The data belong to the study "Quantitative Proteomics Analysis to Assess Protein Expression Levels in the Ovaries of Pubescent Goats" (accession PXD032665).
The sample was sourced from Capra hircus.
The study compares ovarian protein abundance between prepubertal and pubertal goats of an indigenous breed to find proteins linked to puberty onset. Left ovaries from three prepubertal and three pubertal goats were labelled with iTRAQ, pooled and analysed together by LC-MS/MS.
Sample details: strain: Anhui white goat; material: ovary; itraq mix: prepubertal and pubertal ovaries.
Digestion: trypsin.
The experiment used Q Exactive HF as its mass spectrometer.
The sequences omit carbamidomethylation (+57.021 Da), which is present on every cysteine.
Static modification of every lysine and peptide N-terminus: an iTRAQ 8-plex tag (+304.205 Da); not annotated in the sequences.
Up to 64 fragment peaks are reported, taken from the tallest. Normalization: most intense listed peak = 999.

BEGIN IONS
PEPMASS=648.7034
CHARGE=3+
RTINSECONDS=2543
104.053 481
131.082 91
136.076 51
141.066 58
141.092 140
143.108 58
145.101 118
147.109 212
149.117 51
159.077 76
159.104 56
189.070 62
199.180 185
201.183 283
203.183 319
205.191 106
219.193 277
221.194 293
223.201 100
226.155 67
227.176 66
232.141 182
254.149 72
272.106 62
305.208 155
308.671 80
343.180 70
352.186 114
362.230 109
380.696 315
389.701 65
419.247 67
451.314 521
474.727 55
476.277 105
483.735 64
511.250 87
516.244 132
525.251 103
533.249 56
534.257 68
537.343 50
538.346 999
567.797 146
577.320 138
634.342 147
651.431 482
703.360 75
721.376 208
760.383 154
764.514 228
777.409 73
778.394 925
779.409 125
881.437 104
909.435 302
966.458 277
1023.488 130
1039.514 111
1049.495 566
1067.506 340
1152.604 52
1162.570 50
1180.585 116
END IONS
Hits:
#1 GGGTGSGMGTLLISK: 99%
Modifications: only the fixed ones; Calculated monoisotopic mass: 1943.0971 Da; Precursor mass error: -4.5 ppm; Bonds covered: 13 of 14; Peptide ends: one end was not made by the enzyme
Peak labels:
104.053,imm(M)
131.082,int. GT-28
141.066,int. GT-18
159.077,int. GT
189.070,int. GM
199.180,int. LL-28
227.176,int. LL
305.208,tag ion
362.230,b1
451.314,y1
476.277,b3
538.346,y2
577.320,b4
634.342,b5
651.431,y3
703.360,b6-18
721.376,b6
760.383,b7-18
764.514,y4
778.394,b7
881.437,a8
909.435,b8
966.458,b9
1039.514,a10
1049.495,b10-18
1067.506,b10
1162.570,b11-18
1180.585,b11